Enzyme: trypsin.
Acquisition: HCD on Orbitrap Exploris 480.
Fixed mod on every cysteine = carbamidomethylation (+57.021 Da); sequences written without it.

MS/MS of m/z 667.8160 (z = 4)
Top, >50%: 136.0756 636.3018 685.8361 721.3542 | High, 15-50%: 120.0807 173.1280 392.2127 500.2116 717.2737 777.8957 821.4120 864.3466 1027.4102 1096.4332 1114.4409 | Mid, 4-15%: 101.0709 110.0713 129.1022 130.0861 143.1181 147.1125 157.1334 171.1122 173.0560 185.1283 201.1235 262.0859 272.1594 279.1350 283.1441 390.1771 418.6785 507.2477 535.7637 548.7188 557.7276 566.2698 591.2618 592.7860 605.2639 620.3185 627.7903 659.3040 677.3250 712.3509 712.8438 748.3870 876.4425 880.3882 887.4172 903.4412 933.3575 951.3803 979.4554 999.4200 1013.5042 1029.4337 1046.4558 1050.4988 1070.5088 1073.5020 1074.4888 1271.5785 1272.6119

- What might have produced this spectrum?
  GDDSRGEFYSIAVSNGHQQIDSGTK
Assignment confidence: fairly confident
Alternatives: none close

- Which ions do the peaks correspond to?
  {"imm(Q)": 101.0709, "imm(H)": 110.0713, "imm(F)": 120.0807, "y1-H2O": 129.1022, "y1-NH3": 130.0861, "imm(Y)": 136.0756, "internal AV-CO": 143.1181, "y1": 147.1125, "internal IA-CO": 157.1334, "internal AV": 171.1122, "b2": 173.0560, "internal SI-CO": 173.1280, "internal IA": 185.1283, "internal SI": 201.1235, "internal SIA": 272.1594, "y4": 392.2127, "y10 2+": 535.7637, "b10-H2O 2+": 548.7188, "b10 2+": 557.7276, "y11 2+": 592.7860, "b11-H2O 2+": 605.2639, "y6": 620.3185, "y12-NH3 2+": 627.7903, "y12 2+": 636.3018, "y13-NH3 2+": 677.3250, "y13 2+": 685.8361, "y14-H2O 2+": 712.3509, "y14-NH3 2+": 712.8438, "b7": 717.2737, "y14 2+": 721.3542, "y7": 748.3870, "y15 2+": 777.8957, "y16 2+": 821.4120, "b8": 864.3466, "y8": 876.4425, "a9": 999.4200, "y9": 1013.5042, "b9": 1027.4102, "b10-H2O": 1096.4332, "b10": 1114.4409}

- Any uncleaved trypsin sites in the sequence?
  1 found, after R5.

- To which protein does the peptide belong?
  Iron-sulfur cluster formation subunit protein (sufB, Q1MG53, Rhizobium johnstonii), residues 330 to 354; the same sequence is also encoded elsewhere (other genes: 7).